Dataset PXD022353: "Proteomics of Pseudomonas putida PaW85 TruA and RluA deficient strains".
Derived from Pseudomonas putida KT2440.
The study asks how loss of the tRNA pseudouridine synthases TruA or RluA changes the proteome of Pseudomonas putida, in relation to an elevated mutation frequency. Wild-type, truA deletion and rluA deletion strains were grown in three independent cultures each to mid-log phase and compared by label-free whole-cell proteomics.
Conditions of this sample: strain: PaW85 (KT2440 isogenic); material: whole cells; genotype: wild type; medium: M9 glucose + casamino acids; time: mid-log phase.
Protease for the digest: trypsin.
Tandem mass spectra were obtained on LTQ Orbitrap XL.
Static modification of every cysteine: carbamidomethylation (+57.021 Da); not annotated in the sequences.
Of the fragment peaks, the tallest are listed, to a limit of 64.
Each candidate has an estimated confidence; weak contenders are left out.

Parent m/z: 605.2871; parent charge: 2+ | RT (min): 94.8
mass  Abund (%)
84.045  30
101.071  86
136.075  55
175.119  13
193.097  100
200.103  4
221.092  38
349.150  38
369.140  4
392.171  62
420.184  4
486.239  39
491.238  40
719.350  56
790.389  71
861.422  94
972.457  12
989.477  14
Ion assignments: 193.097 a2; 861.422 y8; 101.071 Imm-Q; 790.389 y7; 392.171 y3; 136.075 Imm-Y; 491.238 y4; 486.239 y9-H2O++; 349.150 b3; 221.092 b2; 84.045 Imm-Q-NH3; 989.477 y9; 175.119 y1; 972.457 y9-NH3; 200.103 int. QA; 420.184 b4
Best candidate: GYQAADLVGCR - very high, 99%
Modified residues: only the fixed ones | Formula: C50H80N16O17S | Monoisotopic mass: 1208.5608 Da | Error: -1.0 ppm | Explained intensity: 92% | Cleavages seen: 6 of 10 | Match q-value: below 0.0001 | Source protein: Siroheme synthase (cysG, Q88FT3) | Protein positions: 64-74 | Precursor neutral mass: 1208.560 Da